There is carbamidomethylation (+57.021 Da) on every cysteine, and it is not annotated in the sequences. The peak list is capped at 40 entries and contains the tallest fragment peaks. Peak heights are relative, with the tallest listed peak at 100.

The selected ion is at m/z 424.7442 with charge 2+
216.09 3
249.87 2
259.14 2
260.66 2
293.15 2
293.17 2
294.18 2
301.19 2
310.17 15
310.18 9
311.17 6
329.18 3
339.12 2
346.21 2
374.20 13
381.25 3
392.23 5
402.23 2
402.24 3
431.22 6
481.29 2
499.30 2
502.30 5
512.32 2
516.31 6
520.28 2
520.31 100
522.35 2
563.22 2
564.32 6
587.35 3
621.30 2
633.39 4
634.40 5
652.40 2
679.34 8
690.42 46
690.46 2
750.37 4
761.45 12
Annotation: y2 (310.18) | y4 (520.31) | y4(2+) (260.66) | y5 (633.39) | y6 (690.42) | y7 (761.45) | b3 (216.09) | b4 (329.18) | y2-NH3 (293.15) | y4-H2O (502.30) | b4-H2O (311.17) | a4 (301.19) | int(PLY) (374.20) | int(GLPL) (381.25)
Candidate peptides:
1. SAGLPLYK, probability 0.99
Modifications: none
Molecular formula: C40H65N9O11
Matched intensity: 70%
Protein: Enolase (eno, B8GW68)
Protein positions: 125-132
Measured neutral mass: 847.474 Da
Termini: one end was not made by the enzyme
Residues whose order the peaks leave open: P5-L6, Y7-K8

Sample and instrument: The sample analysed here came from Caulobacter vibrioides NA1000. Sample details: strain: NA1000; medium: PYE. Digestion protease: trypsin. Instrument = timsTOF Pro.